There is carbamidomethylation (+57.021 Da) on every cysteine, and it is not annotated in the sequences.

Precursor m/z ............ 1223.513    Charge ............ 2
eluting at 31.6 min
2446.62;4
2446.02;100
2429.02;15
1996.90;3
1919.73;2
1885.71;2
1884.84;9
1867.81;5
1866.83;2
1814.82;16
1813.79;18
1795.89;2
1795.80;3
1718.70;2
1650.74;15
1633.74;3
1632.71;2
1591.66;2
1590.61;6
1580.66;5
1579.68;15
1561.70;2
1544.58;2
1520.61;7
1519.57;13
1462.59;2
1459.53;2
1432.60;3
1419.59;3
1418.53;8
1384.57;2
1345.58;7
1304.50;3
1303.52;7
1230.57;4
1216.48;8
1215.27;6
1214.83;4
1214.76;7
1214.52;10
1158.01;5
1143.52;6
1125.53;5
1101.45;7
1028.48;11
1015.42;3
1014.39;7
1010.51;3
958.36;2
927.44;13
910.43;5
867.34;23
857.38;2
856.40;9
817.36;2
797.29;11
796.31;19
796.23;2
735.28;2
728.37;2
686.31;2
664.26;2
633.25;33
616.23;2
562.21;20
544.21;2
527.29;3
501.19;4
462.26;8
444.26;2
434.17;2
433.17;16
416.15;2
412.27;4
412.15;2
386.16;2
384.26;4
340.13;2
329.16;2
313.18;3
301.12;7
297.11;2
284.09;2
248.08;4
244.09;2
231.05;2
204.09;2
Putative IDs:
  LQAVDSNQATDSDSFAYAEGQDN, probability 0.99
Formula: C100H148N28O44; Theoretical neutral mass: 2445.0204 Da; Bond coverage: 15 of 22; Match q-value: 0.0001; Measured neutral mass: 2445.011 Da
Ion assignments:
244.09 int(QD)
313.18 b3
386.16 int(AEGQ)
416.15 y4-NH3
433.17 y4
527.29 b5
544.21 y5-H2O
562.21 y5
616.23 y6-NH3
633.25 y6
728.37 b7
796.31 y7
856.40 b8
867.34 y8
910.43 b9-NH3
927.44 b9
1010.51 b10-H2O
1028.48 b10
1101.45 y10
1125.53 b11-H2O
1143.52 b11
1214.52 prec-H2O 2+
1216.48 y11
1230.57 b12
1303.52 y12
1345.58 b13
1418.53 y13
1432.60 b14
1519.57 y14
1561.70 b15-H2O
1579.68 b15
1590.61 y15
1632.71 b16-H2O
1650.74 b16
1718.70 y16
1795.80 b17-H2O
1813.79 b17
1866.83 b18-H2O
1867.81 b18-NH3
1884.84 b18
1919.73 y18
2446.02 prec

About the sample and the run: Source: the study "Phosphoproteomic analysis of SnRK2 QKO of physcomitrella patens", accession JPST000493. Recorded for this sample: organism: Physcomitrella patens. enzyme=trypsin. The experiment used TripleTOF 5600 as its mass spectrometer.